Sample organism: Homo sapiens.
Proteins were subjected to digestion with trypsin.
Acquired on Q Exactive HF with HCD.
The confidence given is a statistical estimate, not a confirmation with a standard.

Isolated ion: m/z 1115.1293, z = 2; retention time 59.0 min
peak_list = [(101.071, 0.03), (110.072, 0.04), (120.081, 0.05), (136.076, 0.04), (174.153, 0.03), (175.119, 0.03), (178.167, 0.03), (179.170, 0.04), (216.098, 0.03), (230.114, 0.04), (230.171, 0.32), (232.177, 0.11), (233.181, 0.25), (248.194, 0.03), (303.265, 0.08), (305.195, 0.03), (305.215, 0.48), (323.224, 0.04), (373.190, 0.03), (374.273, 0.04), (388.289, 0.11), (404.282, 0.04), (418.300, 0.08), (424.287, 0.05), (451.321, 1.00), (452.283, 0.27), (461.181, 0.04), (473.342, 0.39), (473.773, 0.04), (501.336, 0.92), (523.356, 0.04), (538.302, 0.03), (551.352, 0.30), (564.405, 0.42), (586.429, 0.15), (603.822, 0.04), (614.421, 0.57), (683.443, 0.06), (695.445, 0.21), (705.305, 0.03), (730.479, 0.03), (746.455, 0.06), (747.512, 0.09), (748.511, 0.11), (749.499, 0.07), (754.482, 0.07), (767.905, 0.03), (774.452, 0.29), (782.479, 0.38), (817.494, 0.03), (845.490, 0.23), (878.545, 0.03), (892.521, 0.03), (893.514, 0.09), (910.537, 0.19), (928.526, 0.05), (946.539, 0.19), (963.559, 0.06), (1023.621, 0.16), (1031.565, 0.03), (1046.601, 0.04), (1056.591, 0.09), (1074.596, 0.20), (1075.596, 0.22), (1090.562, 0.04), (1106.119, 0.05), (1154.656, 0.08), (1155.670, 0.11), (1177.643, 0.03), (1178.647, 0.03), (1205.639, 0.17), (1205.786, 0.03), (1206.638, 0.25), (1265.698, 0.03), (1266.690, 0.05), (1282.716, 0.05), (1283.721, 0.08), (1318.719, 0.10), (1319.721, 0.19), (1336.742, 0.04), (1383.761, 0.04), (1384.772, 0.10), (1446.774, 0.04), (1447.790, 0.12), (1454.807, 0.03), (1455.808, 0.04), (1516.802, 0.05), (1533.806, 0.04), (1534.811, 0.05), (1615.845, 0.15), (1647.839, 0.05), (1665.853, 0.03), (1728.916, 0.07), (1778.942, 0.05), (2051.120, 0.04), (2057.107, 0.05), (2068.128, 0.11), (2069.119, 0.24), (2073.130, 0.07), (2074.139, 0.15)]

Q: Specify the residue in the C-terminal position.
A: K, that is, lysine.

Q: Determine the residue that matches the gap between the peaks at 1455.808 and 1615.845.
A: The residue mass of cysteine (C) with carbamidomethylation is 160.031, which matches the gap of 160.037.

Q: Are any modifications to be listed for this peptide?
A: Yep: a TMTpro tag on the N-terminus, carbamidomethylation on C4 and a TMTpro tag on K14.

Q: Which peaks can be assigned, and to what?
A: 451.32: y_1 | 564.41: y_2 | 695.45: y_3 | 782.48: y_4 | 1283.72: y_8 | 1384.77: y_9 | 1455.81: y_10 | 1615.85: y_11 | 1728.92: y_12 | 501.34: b_2 | 614.42: b_3 | 774.45: b_4 | 845.49: b_5 | 946.54: b_6 | 1074.60: b_7 | 1205.64: b_8 | 1318.72: b_9 | 1534.81: b_11 | 1665.85: b_12 | 1778.94: b_13 | 893.51: y_5-18 | 1265.70: y_8-18 | 1266.69: y_8-17 | 928.53: b_6-18 | 1056.59: b_7-18 | 1516.80: b_11-18 | 1647.84: b_12-18 | 374.27: a_1 | 473.34: a_2 | 586.43: a_3 | 746.46: a_4 | 817.49: a_5 | 1046.60: a_7 | 1177.64: a_8 | 1106.12: prec-18^2 | 230.11: int TQ | 373.19: int VIC[+57.0215] | 461.18: int C[+57.0215]ATQ | 101.07: imm(Q) | 305.22: tag ion | 1075.60: b_7+i | 1178.65: a_8+i

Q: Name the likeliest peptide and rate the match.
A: [+304.2071]-PVIC[+57.0215]ATQMLESMIK[+304.2071]
Conf.: 0.90
Could also be: -